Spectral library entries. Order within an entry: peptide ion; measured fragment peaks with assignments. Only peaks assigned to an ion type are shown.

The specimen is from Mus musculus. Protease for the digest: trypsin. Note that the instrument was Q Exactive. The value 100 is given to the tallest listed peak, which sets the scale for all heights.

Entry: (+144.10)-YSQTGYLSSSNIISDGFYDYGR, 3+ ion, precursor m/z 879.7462
120.081 27 imm. F
136.076 66 imm. Y
145.109 21 tag ion
175.119 21 y1
183.112 8 internal-LS-H2O
201.123 10 internal-LS
202.082 8 internal-SN
232.141 11 y2
378.177 13 y3-NH3
395.203 100 b2
523.263 35 b3
606.295 16 b4-H2O
624.316 28 b4
663.321 25 b5-H2O
673.299 18 y5
681.329 77 b5
816.404 51 a6
844.396 93 b6
877.382 70 y7
957.486 16 b7
1079.441 54 y9
1192.527 36 y10
Match confidence: 0.99

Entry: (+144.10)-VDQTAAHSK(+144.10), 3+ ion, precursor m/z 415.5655
101.071 5 imm. Q
110.072 100 imm. H
145.109 83 tag ion
216.183 17 a1
244.178 17 b1
291.215 90 y1
434.220 11 b7²⁺
588.305 21 b4
659.344 13 b5
Match confidence: 0.95

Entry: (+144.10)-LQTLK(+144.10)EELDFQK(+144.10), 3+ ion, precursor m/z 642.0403
120.081 27 imm. F
145.109 68 tag ion
230.198 16 a1
258.194 24 b1
291.215 100 y1
386.253 12 b2
401.264 10 y2-H2O
402.247 23 y2-NH3
419.274 16 y2
436.794 20 b5²⁺
469.290 12 b3-H2O
501.318 17 b6²⁺
565.837 38 b7²⁺
566.342 86 y3
662.872 16 y8²⁺
679.893 40 b9²⁺
681.367 39 y4
719.415 15 y9²⁺
769.938 22 y10²⁺
794.456 21 y5
824.961 12 y11-H2O²⁺
825.458 22 y11-NH3²⁺
833.967 18 y11²⁺
923.497 15 y6
1052.538 20 y7
Match confidence: 0.99

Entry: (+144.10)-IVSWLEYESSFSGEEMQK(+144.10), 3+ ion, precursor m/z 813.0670
102.055 11 imm. E
120.081 69 imm. F
136.076 100 imm. Y
145.108 31 tag ion
159.092 25 imm. W
230.198 13 a1
258.194 21 b1
291.214 57 y1
293.113 15 internal-EY
357.263 12 b2
402.248 17 y2-NH3
419.274 14 y2
426.285 16 b3-H2O
444.294 17 b3
550.315 15 y3
602.380 10 a4
612.362 26 b4-H2O
630.375 21 b4
679.357 14 y4
743.459 26 b5
865.424 22 y6
872.501 52 b6
952.453 24 y7
Match confidence: 0.99